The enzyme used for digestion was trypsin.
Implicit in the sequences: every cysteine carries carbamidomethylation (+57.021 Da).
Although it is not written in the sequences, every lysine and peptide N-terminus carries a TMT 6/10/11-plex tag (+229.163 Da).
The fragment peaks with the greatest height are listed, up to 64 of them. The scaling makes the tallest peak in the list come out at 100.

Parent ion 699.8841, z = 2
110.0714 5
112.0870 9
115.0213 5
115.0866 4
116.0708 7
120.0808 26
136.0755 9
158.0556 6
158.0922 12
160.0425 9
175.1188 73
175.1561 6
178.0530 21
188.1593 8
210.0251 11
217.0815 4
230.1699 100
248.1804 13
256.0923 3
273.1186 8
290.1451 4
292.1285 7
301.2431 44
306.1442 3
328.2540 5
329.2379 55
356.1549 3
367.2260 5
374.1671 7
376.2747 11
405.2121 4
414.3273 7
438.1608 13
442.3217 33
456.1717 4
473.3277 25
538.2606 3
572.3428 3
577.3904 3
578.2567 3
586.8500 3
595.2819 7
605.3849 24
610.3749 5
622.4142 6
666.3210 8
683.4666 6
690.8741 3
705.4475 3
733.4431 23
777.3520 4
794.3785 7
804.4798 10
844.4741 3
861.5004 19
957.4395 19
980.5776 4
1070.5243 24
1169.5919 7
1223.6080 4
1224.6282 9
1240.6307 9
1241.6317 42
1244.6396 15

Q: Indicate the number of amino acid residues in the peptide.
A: The peptide has 10 residues.

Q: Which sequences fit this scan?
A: VIYQAGFTDR
Reliability: very strong
Runners-up: none close

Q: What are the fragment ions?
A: 230.17 is tag ion, 175.12 is y1, 329.24 is b1, 301.24 is a1, 442.32 is b2, 120.08 is imm(F), 605.38 is b3, 1070.52 is y9, 733.44 is b4, 861.50 is b6, 957.44 is y8, 158.09 is y1-NH3, 804.48 is b5, 112.09 is imm(R-NH3), 136.08 is imm(Y), 273.12 is y2-NH3, 666.32 is y6, 374.17 is y3-NH3, 292.13 is YQ internal, 794.38 is y7, 414.33 is a2, 595.28 is y5, 217.08 is TD internal, 290.15 is y2, 405.21 is IYQ internal, 777.35 is y7-NH3, 705.45 is a4, 578.26 is y5-NH3, 577.39 is a3, 306.14 is GFT internal, 844.47 is b6-NH3, 538.26 is y4, 690.87 is prec-H2O++

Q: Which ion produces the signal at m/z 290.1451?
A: Peak m/z 290.1451 -> y2: the last 2 residues (DR), charge 1+.